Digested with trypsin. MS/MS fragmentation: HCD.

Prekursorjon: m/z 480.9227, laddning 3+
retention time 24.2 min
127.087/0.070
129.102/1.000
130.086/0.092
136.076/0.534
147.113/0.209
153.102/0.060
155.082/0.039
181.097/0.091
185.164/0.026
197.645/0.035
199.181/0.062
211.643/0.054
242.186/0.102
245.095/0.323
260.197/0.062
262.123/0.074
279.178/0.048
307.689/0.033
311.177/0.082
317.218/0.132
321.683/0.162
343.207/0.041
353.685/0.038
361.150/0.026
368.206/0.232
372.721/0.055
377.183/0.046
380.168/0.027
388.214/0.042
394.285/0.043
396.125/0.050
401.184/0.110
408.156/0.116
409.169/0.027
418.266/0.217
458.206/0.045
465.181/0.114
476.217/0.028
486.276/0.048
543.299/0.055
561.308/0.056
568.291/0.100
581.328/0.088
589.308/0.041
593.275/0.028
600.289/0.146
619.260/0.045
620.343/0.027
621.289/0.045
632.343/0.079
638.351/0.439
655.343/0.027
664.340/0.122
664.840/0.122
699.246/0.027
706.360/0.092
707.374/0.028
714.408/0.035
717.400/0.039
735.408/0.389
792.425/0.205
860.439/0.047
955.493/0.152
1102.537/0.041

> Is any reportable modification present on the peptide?
Yes; oxidation on M4.

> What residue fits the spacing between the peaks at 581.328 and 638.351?
The observed gap, 57.023, agrees with the residue mass of glycine (G), 57.021.

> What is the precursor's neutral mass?
The calculation (m/z − 1.00728) × 3 returns 1439.746 Da.

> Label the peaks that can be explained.
147.113 y1; 260.197 y2; 317.218 y3; 418.266 y4; 581.328 y5; 638.351 y6; 735.408 y7; 368.206 y7^2; 792.425 y8; 955.493 y9; 600.289 y11^2; 664.340 y12^2; 242.186 b2; 486.276 b4; 706.360 b6; 353.685 b6^2; 860.439 b8; 129.102 y1-18; 130.086 y1-17; 620.343 y6-18; 717.400 y7-18; 568.291 y11-64^2; 632.343 y12-64^2; 127.087 int(GP-28); 155.082 int(GP); 245.095 int(PM(ox)); 408.156 int(PM(ox)Y); 465.181 int(PM(ox)YG); 476.217 int(PGYTG); 136.076 imm. Y; 664.840 y12^2 iso1

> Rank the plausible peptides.
LKPM(ox)YGPGYTGLK
How sure: secure, 99%